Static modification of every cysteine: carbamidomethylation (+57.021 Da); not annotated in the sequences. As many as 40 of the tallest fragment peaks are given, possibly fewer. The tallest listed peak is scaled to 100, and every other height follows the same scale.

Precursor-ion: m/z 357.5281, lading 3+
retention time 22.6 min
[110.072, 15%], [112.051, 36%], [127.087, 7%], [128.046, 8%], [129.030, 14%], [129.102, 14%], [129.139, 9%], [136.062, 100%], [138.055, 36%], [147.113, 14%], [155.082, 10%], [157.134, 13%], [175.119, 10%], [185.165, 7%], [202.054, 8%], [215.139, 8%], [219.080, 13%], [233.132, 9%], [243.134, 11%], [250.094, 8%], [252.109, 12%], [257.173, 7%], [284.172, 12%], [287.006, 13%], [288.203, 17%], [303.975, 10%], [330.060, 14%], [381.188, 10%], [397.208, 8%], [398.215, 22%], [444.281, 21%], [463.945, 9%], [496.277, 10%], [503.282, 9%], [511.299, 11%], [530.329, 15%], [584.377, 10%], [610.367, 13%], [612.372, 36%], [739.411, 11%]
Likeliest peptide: AM[Oxidation]IEVINHK [near certain]
Mods: oxidation on M2
Chemical formula: C46H79N13O14S
Theoretical neutral mass: 1069.5590 Da
Backbone bonds with an ion: 7 of 8
Protein match: Tripeptidyl-peptidase 2 (Tpp2, Q64514)
Observed mass: 1069.562 Da
Residues whose order the peaks leave open: A1-M2
Peaks accounted for: 398.22 [y3+] | 110.07 [H immonium] | 129.10 [y1-H2O+] | 147.11 [y1+] | 219.08 [b2+] | 610.37 [y5+] | 284.17 [y2+] | 739.41 [y6+] | 511.30 [y4+] | 155.08 [b2-CH4SO+] | 496.28 [b5-CH4SO+] | 381.19 [y3-NH3+] | 397.21 [b4-CH4SO+]

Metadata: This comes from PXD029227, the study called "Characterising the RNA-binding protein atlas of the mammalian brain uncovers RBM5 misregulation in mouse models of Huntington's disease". Source species: Mus musculus. Experimental condition: material: brain hemisphere dissociated cells; genotype: wild type (R6/2 littermate); treatment: not cross-linked; extract: oligo(dT) pull-down of RNA-bound peptides; method: Q Exactive HF, C18 nanoLC, DDA. The enzyme used for digestion was trypsin. Fragmentation was carried out by HCD.